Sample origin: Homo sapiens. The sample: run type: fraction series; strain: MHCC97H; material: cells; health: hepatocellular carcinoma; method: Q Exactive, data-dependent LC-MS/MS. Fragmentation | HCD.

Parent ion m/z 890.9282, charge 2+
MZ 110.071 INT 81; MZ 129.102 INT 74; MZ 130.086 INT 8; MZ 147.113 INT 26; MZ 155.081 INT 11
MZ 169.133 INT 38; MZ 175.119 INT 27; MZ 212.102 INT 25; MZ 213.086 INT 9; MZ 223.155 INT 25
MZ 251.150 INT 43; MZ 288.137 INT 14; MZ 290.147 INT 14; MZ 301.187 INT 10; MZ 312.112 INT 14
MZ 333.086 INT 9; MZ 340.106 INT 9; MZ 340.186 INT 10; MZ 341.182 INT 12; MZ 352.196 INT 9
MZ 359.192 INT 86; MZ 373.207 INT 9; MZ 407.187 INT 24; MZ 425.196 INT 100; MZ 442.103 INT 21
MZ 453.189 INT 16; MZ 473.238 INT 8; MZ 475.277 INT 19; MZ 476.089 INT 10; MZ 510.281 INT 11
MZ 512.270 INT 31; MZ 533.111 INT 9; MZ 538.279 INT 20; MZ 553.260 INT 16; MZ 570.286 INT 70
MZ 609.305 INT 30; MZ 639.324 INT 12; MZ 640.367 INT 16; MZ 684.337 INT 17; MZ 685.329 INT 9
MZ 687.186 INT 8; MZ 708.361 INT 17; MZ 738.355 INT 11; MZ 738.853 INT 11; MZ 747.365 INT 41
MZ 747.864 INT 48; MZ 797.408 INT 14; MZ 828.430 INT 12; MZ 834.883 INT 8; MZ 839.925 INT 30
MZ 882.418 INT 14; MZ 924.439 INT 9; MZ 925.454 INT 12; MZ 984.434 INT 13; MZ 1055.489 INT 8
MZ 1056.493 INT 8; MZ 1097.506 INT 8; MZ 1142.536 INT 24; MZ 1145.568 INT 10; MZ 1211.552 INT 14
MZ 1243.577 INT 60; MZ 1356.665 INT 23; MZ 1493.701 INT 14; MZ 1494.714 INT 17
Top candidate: (carb)-LMHLTSEELNPNPDK (99%)
Mods: carbamylation on the N-terminus; Molecular formula: C75H121N21O27S; Calculated mass: 1779.8461 Da; Error: -2.4 ppm; Intensity explained: 71%; Bonds covered: 11 of 14; Protein match: NudC domain-containing protein 1 (NUDCD1, Q96RS6); Protein positions: 383-397; Taxon: Homo sapiens; Precursor neutral mass: 1779.842 Da
Annotated peaks: y1 = 147.113, y3 = 359.192, y4 = 473.238, y5 = 570.286, y6 = 684.337, y7 = 797.408, y9 = 1055.489, y10 = 1142.536, y11 = 1243.577, y12 = 1356.665, y13 = 1493.701, y13^2+ = 747.365, b2 = 288.137, b3 = 425.196, b4 = 538.279, b5 = 639.324, b8 = 984.434, b10 = 1211.552, y1-NH3 = 130.086, y3-H2O = 341.182, y5-NH3 = 553.260, y13-H2O^2+ = 738.355, y13-NH3^2+ = 738.853, b3-H2O = 407.187, b6-H2O = 708.361, a1 = 129.102, a4 = 510.281, precursor-NH3^2+ = 882.418, NP internal = 212.102, PD internal = 213.086, HL-CO internal = 223.155, HL internal = 251.150, HLT internal = 352.196, immonium H = 110.071, y13^2+ M+1 = 747.864, y9 M+1 = 1056.493, y13 M+1 = 1494.714